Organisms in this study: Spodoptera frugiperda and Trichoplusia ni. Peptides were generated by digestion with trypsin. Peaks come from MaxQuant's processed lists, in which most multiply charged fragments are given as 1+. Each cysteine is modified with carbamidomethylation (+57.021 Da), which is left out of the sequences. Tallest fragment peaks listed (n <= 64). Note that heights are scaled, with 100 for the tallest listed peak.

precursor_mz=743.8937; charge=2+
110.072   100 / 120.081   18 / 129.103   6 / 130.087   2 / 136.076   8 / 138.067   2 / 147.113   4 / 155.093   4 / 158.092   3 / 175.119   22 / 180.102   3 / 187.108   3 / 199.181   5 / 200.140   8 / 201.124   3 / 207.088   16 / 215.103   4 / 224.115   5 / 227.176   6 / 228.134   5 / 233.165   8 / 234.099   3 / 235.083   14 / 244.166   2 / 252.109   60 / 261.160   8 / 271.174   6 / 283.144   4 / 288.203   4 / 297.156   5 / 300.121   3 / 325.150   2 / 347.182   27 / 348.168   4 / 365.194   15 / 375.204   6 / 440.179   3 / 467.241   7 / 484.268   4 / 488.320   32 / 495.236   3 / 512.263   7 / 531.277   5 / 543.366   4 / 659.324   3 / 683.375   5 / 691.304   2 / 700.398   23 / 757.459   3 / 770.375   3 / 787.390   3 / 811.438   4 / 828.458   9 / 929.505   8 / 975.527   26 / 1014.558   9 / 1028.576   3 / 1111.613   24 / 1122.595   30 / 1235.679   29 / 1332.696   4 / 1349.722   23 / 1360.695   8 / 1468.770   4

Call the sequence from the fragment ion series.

A precursor at m/z 743.8937 with charge 2+ means a neutral mass of 1485.773 Da.

y ladder from the C-terminus, baseline water + proton = 19.018:
y1 175.119: +156.101 = R
y2 288.203: +113.084 = L/I
y4 488.320: +200.117 = a gap that could be L/I + S, or T + V
y6 700.398: +212.078 = a gap that could be D + P
y7 828.458: +128.060 = Q
y8 975.527: +147.069 = F
y9 1122.595: +147.068 = F
y10 1235.679: +113.084 = L/I
y11 1349.722: +114.043 = N
From the end of the y ladder to the whole peptide (MH+): 137.06 = H

From the N-terminus, the b series, with one proton (1.007) as its origin:
b2 252.109: +251.102 = a gap that could be H + N
b3 365.194: +113.085 = L/I
b4 512.263: +147.069 = F
b5 659.324: +147.061 = F
b6 787.390: +128.066 = Q

From these steps alone: HNLFFQ[212.078 Da][200.117 Da]LR. Each L may be isoleucine.

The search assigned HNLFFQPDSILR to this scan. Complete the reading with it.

- PD: calculated 212.080, observed 212.078
- SI: calculated 200.116, observed 200.117
Its calculated mass is 1485.773 Da, and the precursor gives 1485.773.

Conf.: firm
Peak labels: y1 (175.119) | y2 (288.203) | y4 (488.320) | y6 (700.398) | y7 (828.458) | y8 (975.527) | y9 (1122.595) | y10 (1235.679) | y11 (1349.722) | b2 (252.109) | b3 (365.194) | b4 (512.263) | b5 (659.324) | b6 (787.390) | y1-NH3 (158.092) | y2-NH3 (271.174) | y6-NH3 (683.375) | y7-NH3 (811.438) | y11-NH3 (1332.696) | b2-H2O (234.099) | b2-NH3 (235.083) | b3-H2O (347.182) | b3-NH3 (348.168) | b4-NH3 (495.236) | a2 (224.115) | a4 (484.268) | IL-CO internal (199.181) | NL-CO internal (200.140) | SI internal (201.124) | IL internal (227.176) | NL internal (228.134) | LF-CO internal (233.165) | LF internal (261.160) | PDS internal (300.121) | NLF internal (375.204) | H immonium (110.072) | F immonium (120.081)